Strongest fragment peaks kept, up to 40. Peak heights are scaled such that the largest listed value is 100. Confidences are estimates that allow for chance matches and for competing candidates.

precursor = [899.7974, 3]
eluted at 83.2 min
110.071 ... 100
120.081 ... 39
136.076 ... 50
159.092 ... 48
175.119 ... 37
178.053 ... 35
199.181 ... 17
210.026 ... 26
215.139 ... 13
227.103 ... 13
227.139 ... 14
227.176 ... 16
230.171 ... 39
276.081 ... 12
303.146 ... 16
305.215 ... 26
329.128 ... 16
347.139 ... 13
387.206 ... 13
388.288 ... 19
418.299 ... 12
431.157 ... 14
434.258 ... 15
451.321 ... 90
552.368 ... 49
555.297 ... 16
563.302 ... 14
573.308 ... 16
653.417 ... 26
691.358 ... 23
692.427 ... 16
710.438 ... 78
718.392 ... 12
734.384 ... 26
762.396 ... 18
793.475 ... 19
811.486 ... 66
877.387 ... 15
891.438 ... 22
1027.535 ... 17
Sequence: LLC[+57.0215]SVIGGTDQAQWEDITGTTK[+304.2071] [90%]
Chemical formula: C110[13C]7H190N28[15N]2O40S
Theoretical neutral mass: 2696.3652 Da
Cleavages seen: 8 of 21
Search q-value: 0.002
From protein: Ankyrin-1 (Ank1, Q02357)
Protein's organism: Mus musculus
Order taken from the database: S4-V5, I6-I17
Ions assigned:
y1	451.321
y4	710.438
y5	811.486
y2	552.368
immonium W	159.092
tag ion	305.215
y3	653.417
y5-H2O	793.475
a2	199.181
b5-H2O	555.297
int. C[+57.0215]SV-H2O	329.128
b2	227.176
b5	573.308
y4-H2O	692.427
int. WED	431.157
b3	387.206
int. IT	215.139
int. C[+57.0215]SV	347.139

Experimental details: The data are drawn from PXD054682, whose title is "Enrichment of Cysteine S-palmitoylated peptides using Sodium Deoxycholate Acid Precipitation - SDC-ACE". Species in the dataset: Acyrthosiphon pisum and Mus musculus. Sample conditions: material: tissue membrane protein fraction (pooled TMT mix of six tissues); tmt channels: kidney, heart, brain, liver, brown adipose tissue, white adipose tissue (2 replicates each), tissue mixture; extract: SDC-ACE enriched de-palmitoylated peptides; method: TMTpro labelling, high pH RP fractionation, Orbitrap Exploris 480, HCD; fraction: high pH fraction 05. Digestion of the proteins employed trypsin. For these spectra the fragmentation method was HCD.